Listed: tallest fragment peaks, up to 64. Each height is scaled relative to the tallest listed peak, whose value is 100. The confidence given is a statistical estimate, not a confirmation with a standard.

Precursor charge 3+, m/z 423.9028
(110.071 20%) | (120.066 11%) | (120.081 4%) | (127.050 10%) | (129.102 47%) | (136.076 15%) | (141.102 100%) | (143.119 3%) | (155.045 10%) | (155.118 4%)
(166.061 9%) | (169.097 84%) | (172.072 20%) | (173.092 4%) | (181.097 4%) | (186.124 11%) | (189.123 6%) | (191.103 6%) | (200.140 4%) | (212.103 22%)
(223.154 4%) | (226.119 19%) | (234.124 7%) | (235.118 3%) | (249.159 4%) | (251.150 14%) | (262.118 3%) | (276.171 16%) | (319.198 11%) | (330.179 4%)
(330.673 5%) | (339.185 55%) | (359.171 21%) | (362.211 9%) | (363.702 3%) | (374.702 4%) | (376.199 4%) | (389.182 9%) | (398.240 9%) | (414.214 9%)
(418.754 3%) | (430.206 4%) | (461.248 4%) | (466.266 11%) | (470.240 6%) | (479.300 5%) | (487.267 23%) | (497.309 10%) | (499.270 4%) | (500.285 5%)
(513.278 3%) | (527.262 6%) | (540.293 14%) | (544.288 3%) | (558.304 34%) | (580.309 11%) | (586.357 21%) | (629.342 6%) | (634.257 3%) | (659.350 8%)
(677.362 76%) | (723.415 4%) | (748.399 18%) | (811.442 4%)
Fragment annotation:
y2+ +VA: 189.123
y6+: 586.357
y7+ +H: 723.415
y7++: 362.211
y8++ +I: 418.754
y9++ +Y: 500.285
b2+ +GN: 172.072
b2-NH3+: 155.045
immonium H: 110.071
immonium Y: 136.076
Proposed peptide: GNVYIHPTAKVA
Confidence: 90%
Mass error: -0.9 ppm
Matched intensity: 12%
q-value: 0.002
Protein: Mannose-1-phosphate guanylyltransferase regulatory subunit alpha (GMPPA, Q96IJ6)
Neutral mass: 1268.687 Da

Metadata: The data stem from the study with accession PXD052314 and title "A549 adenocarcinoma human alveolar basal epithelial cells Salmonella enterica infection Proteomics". The study's record names Escherichia coli and Homo sapiens. Conditions of this sample: strain: A549; material: cells. Peptides analyzed as is, no protease digest. Acquisition details: instrument Orbitrap Exploris 480, fragmentation HCD.